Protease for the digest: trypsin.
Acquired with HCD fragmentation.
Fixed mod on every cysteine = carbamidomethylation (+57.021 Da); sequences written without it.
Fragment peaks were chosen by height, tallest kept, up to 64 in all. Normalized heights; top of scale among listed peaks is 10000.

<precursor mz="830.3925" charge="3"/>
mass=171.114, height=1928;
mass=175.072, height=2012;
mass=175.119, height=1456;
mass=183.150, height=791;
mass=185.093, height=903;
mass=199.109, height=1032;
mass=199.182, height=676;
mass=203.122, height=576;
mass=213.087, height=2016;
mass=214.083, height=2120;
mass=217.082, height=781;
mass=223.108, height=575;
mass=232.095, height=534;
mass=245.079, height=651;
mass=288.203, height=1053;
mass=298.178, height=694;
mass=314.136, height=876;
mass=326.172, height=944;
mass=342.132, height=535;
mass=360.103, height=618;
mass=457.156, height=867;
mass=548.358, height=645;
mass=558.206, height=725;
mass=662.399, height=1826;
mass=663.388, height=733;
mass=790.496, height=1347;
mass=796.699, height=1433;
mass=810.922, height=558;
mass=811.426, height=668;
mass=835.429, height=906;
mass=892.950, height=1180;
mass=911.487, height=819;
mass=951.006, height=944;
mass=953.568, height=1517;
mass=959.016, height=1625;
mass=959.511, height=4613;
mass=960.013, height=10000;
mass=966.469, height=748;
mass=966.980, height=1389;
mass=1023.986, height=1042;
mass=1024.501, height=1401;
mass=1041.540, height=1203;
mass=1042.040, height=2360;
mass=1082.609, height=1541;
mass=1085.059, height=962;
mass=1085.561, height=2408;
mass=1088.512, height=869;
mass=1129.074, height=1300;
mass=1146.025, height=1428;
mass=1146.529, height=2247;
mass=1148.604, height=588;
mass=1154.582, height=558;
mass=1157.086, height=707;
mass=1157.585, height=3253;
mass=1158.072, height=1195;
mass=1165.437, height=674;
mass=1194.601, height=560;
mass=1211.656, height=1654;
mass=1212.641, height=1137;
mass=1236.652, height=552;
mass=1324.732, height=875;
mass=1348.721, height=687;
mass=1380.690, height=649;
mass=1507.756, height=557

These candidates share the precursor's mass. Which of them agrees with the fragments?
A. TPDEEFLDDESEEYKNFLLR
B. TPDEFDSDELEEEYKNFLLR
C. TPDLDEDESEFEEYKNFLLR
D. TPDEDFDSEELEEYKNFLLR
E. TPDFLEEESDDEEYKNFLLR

Answer: D

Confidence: highly likely
Annotation:
| m/z | ion |
|---|---|
| 171.114 | a2 |
| 175.119 | y1 |
| 199.109 | b2 |
| 288.203 | y2 |
| 314.136 | b3 |
| 342.132 | internal-PDE |
| 360.103 | internal-DED |
| 457.156 | internal-PDED |
| 548.358 | y4 |
| 558.206 | b5 |
| 662.399 | y5 |
| 790.496 | y6 |
| 796.699 | y19³⁺ |
| 835.429 | y13²⁺ |
| 892.950 | y14²⁺ |
| 953.568 | y7 |
| 966.469 | y15²⁺ |
| 966.980 | y15²⁺+i |
| 1023.986 | y16²⁺ |
| 1082.609 | y8 |
| 1088.512 | y17²⁺ |
| 1146.025 | y18²⁺ |
| 1146.529 | y18²⁺+i |
| 1165.437 | b10 |
| 1194.601 | y9-NH3 |
| 1211.656 | y9 |
| 1324.732 | y10 |